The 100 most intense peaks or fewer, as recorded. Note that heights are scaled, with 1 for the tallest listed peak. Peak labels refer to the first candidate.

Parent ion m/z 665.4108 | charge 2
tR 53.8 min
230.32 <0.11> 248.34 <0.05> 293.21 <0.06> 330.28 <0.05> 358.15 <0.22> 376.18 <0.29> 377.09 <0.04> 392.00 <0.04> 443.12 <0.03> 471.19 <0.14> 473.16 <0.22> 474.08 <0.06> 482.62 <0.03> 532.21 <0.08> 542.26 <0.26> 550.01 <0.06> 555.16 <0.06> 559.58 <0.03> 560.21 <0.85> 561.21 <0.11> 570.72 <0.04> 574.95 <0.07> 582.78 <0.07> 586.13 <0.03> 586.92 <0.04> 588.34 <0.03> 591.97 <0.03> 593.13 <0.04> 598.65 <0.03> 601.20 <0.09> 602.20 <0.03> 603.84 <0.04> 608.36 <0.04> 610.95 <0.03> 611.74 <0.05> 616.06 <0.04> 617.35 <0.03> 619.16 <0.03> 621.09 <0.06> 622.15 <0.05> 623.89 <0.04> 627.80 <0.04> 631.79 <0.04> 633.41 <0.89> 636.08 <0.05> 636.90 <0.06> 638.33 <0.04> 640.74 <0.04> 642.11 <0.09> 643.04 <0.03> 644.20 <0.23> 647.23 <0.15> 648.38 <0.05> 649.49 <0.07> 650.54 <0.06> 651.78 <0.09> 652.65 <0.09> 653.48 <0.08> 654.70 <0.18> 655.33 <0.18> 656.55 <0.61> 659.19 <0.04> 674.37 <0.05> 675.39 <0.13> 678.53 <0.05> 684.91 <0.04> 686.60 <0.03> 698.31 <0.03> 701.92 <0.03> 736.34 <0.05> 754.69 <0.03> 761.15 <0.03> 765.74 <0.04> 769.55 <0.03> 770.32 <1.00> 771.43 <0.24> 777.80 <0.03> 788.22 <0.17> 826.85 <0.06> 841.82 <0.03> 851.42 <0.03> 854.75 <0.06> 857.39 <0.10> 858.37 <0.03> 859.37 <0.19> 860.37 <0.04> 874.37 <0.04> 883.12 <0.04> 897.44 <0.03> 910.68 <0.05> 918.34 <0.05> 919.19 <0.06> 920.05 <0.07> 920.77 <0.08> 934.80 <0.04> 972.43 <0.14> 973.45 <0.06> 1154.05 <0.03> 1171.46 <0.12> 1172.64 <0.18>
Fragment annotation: 376.18 -> y1 +K(+229.16), 473.16 -> y2 +P, 560.21 -> y3 +S, 675.39 -> y4 +D, 788.22 -> y5 +L, 859.37 -> y6 +A, 972.43 -> y7 +L, 358.15 -> b1 +(+229.16)-Q, 471.19 -> b2 +L, 542.26 -> b3 +A, 655.33 -> b4 +L, 770.32 -> b5 +D, 857.39 -> b6 +S, 638.33 -> b4-NH3, 443.12 -> a2, 656.55 -> parent-H2O 2+, 377.09 -> y1 isotope, 474.08 -> y2 isotope, 561.21 -> y3 isotope, 771.43 -> b5 isotope, 858.37 -> b6 isotope, 860.37 -> y6 isotope, 973.45 -> y7 isotope
Call: (+229.16)-QLALDSPK(+229.16) [99%]
PTMs: a TMT 6/10/11-plex tag on the N-terminus and a TMT 6/10/11-plex tag on K8; Elemental formula: C54[13C]8H106N12[15N]2O17; Precursor mass error: +0.1 ppm; Bond coverage: 7 of 7; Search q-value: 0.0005; Taxon: Homo sapiens; Precursor neutral mass: 1328.807 Da; Residues whose order the peaks leave open: none

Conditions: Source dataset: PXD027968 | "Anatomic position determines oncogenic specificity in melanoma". This one is from Homo sapiens. Sample conditions: strain: WM3918; material: melanoma cells; genotype: CRKL overexpression; extract: anti-V5 immunoprecipitation; multiplexed groups: V5-tagged CRKL bait (6 replicates) and untagged CRKL control (5 replicates). The digest was prepared with trypsin. Recorded with CID fragmentation (instrument: Orbitrap Fusion Lumos). Low-resolution MS/MS; allow 0.5 m/z on fragment masses.